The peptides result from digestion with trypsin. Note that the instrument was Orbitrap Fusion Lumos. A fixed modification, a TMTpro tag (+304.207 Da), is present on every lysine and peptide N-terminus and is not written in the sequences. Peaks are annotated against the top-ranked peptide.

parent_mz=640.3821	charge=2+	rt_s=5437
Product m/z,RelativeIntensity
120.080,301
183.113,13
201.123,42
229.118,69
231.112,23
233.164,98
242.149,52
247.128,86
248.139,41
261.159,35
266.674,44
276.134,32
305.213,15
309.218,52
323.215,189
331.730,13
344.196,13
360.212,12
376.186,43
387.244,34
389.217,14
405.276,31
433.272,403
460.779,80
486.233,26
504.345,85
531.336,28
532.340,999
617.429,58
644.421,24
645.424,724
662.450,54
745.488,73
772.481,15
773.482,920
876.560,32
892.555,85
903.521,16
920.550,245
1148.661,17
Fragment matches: 120.080 immonium F, 229.118 y2-H2O, 233.164 int(FI-CO), 242.149 int(IQ), 247.128 y2, 248.139 int(QF-CO), 261.159 int(FI), 276.134 int(QF), 305.213 whole tag, 360.212 y3, 376.186 int(FID), 389.217 int(IQF), 405.276 a1, 433.272 b1, 504.345 a2, 532.340 b2, 617.429 a3, 645.424 b3, 745.488 a4, 773.482 b4, 892.555 a5, 903.521 b5-NH3, 920.550 b5, 1148.661 b7
Candidates:
1. QVIQFIDL [almost certain]
Elemental formula: C54[13C]7H99N11[15N]2O16
Explained intensity: 87%
Bonds covered: 7 of 7
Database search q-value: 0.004
Precursor neutral mass: 1278.750 Da
Residues the ladder does not order: none